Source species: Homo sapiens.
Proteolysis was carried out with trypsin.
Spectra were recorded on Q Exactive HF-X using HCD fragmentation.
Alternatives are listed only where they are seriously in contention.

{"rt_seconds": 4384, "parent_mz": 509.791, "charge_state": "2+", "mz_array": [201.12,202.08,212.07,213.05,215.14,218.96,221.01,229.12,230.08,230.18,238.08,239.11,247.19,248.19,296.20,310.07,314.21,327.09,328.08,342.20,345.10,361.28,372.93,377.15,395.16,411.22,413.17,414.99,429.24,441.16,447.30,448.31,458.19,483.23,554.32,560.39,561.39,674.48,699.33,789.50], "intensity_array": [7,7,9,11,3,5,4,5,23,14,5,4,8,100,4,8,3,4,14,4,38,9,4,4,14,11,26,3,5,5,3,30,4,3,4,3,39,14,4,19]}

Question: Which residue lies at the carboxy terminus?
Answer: Lysine, written K.

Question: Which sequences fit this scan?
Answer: DNDLISLPK[Label:2H(4)], 99%

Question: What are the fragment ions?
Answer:
m/z 248.19: y2
m/z 361.28: y3
m/z 448.31: y4
m/z 561.39: y5
m/z 674.48: y6
m/z 789.50: y7
m/z 230.08: b2
m/z 345.10: b3
m/z 458.19: b4
m/z 230.18: y2-H2O
m/z 212.07: b2-H2O
m/z 213.05: b2-NH3
m/z 327.09: b3-H2O
m/z 328.08: b3-NH3
m/z 441.16: b4-NH3
m/z 202.08: a2
m/z 201.12: internal IS
m/z 229.12: internal DL
m/z 296.20: internal LIS-H2O
m/z 314.21: internal LIS
m/z 342.20: internal DLI
m/z 429.24: internal DLIS